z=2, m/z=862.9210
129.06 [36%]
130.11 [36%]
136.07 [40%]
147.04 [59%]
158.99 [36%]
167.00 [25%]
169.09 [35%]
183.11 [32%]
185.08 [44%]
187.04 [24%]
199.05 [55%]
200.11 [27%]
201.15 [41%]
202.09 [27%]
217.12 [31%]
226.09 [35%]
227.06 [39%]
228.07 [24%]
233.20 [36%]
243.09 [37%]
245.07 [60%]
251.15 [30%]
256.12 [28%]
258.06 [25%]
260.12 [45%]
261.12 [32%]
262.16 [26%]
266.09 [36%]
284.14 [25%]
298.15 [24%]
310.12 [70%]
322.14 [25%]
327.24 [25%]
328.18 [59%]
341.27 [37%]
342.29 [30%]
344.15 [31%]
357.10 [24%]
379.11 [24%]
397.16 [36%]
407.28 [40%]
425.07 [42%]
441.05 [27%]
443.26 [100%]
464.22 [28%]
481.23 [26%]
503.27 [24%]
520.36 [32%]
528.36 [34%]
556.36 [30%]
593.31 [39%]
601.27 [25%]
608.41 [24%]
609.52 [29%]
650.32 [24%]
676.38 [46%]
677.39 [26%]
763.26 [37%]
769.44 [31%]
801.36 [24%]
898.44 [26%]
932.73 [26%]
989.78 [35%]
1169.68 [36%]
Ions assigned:
443.26 b(4)
310.12 b(3)-H2O
147.04 y(1)
328.18 b(3)
199.05 b(2)
260.12 y(2)
425.07 b(4)-H2O
407.28 y(3)
1169.68 y(10)
129.06 y(1)-H2O
520.36 y(4)
556.36 b(5)
503.27 y(4)-NH3
Candidates, best first: {"[-17.0265]-QSEDLGSQFTEIFIK": "99%"}
Modified residues: ammonia loss on the N-terminus; Formula: C78H117N17O27; Calculated monoisotopic mass: 1723.8305 Da; Bond coverage: 8 of 14; Protein match: General vesicular transport factor p115 (Uso1, Q9Z1Z0); Protein's organism: Mus musculus

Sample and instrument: Sampled organism(s): Mus musculus. Recorded on Orbitrap Fusion Lumos. The fragment scans are low resolution (about ±0.5 m/z).